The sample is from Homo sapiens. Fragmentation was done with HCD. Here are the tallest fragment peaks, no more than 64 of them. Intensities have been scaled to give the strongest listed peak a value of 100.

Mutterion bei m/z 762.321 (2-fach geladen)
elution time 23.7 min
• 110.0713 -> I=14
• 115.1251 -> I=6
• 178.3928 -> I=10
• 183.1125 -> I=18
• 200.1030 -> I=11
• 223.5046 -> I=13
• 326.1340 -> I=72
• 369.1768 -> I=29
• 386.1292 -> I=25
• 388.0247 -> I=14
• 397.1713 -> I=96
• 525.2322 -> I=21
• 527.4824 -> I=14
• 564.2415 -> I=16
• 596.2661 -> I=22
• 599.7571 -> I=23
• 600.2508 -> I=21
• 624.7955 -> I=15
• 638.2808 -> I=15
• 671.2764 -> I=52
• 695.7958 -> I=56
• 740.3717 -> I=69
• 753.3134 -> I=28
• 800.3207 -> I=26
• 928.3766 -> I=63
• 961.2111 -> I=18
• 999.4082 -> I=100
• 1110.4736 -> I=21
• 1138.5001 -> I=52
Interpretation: (pyro)-QVDAQAQEREHDD, 99%
Molecular formula: C60H90N20O27
Share of listed intensity explained: 79%
Bond coverage: 9 of 12
Protein: Zinc finger protein 488 (ZNF488, Q96MN9)
Protein positions: 112-124
Protein's organism: Homo sapiens
Precursor neutral mass: 1522.627 Da
Residues whose order the peaks leave open: Q1-D3, R9-E10
Fragment annotation:
m/z 999.4082: y8
m/z 397.1713: b4
m/z 326.1340: b3
m/z 928.3766: y7
m/z 695.7958: b12++
m/z 671.2764: y5
m/z 1138.5001: b10
m/z 369.1768: a4
m/z 753.3134: p-H2O++
m/z 800.3207: y6
m/z 386.1292: y3
m/z 599.7571: y10++
m/z 596.2661: b6
m/z 525.2322: b5
m/z 183.1125: a2
m/z 564.2415: y9++
m/z 638.2808: b11++
m/z 110.0713: imm H
m/z 200.1030: internal AQ